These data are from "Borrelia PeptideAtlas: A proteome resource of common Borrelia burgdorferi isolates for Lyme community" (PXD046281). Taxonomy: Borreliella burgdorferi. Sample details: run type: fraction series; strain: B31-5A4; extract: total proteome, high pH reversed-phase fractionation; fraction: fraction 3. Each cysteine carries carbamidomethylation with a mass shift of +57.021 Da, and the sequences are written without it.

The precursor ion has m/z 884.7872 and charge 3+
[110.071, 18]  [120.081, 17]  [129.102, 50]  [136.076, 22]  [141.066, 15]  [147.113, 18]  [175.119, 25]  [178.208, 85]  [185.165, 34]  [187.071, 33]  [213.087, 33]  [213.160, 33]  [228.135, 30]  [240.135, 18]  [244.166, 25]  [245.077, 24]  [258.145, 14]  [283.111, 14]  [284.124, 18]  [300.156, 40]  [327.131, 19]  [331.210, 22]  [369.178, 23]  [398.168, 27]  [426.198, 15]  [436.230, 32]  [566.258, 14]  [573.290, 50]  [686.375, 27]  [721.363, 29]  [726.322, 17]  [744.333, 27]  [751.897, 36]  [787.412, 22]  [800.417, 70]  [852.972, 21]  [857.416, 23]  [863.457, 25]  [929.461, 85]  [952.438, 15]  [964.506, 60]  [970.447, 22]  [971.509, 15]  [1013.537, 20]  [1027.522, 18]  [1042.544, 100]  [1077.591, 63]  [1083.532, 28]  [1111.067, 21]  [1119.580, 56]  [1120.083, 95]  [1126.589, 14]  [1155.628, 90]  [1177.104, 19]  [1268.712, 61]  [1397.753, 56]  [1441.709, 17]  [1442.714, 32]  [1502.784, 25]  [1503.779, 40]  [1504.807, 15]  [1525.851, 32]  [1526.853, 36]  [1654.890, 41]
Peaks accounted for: 175.119: y1, 436.230: y3, 573.290: y4, 686.375: y5, 800.417: y6, 929.461: y7, 1042.544: y8, 1155.628: y9, 1268.712: y10, 1397.753: y11, 1525.851: y12, 1654.890: y13, 1013.537: y17^2, 1119.580: y19^2, 187.071: b2, 300.156: b3, 1111.067: y19-17^2, 213.087: internal PD, 228.135: internal LN, 240.135: internal EK-18, 258.145: internal EK, 284.124: internal PDA, 327.131: internal NPD, 398.168: internal NPDA, 110.071: imm H, 120.081: imm F, 1120.083: y19^2 M+1, 1526.853: y12 M+1
Assignment: ADLNPDANSVEKEIILENLHFNR isolated at M+1
Estimated probability: 85%
Lower-ranked matches: none of these, probability 15%
Modified residues: none; Matched intensity: 54%; Backbone bonds with an ion: 16 of 22; Observed mass: 2651.340 Da (M+1 peak); Residues whose order the peaks leave open: A1-D2, P5-D6, A7-V10, F21-N22